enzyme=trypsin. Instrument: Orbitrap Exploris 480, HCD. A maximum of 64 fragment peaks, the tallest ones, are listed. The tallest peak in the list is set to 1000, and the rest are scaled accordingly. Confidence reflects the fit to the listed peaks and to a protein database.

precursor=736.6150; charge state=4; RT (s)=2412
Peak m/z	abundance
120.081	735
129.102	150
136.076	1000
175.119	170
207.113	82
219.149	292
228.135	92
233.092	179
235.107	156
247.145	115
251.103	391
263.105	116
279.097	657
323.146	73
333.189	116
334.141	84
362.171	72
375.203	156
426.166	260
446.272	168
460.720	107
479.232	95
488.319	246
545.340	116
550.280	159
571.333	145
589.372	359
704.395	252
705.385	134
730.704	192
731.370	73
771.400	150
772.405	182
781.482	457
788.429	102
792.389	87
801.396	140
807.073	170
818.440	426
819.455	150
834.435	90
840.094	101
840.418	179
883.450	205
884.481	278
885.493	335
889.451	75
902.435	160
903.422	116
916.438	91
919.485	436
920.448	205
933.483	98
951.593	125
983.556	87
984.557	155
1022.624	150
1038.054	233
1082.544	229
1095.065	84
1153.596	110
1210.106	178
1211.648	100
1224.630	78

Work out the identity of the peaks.
y1 +R (175.12); y4 +SII (488.32); y5 +T (589.37); y6 +D (704.40); y7 +N (818.44); y8 +T (919.49); y9 +Y (1082.54); y10 +A (1153.60); y11 +A (1224.63); y15(2+) (883.45); y18(2+) +PLV (1038.05); y19(2+) +N (1095.07); y21(2+) +DD (1210.11); y21(3+) (807.07); y22(3+) +V (840.09); b2 +YD (279.10); b3 +F (426.17); a2 (251.10); internal AY-CO (207.11); internal FV-CO (219.15); internal AY (235.11); internal FV (247.15); internal DF (263.11); internal DFV (362.17); imm(F) (120.08); imm(Y) (136.08)

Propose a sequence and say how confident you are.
{"YDFVDDNPLVHFKEAAYTNDTSIIR": "confident"}

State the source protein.
Acetyl-CoA hydrolase/transferase (Celly_2056, F0REA3, Cellulophaga lytica), residues 269 to 293.

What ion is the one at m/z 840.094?
That's y22(3+) at m/z 840.094, in other words the last 22 residues (VDDNPLVHFKEAAYTNDTSIIR), charge 3+.

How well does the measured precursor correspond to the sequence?
The calculated value is m/z 736.6094, and the resulting error is +7.5 ppm.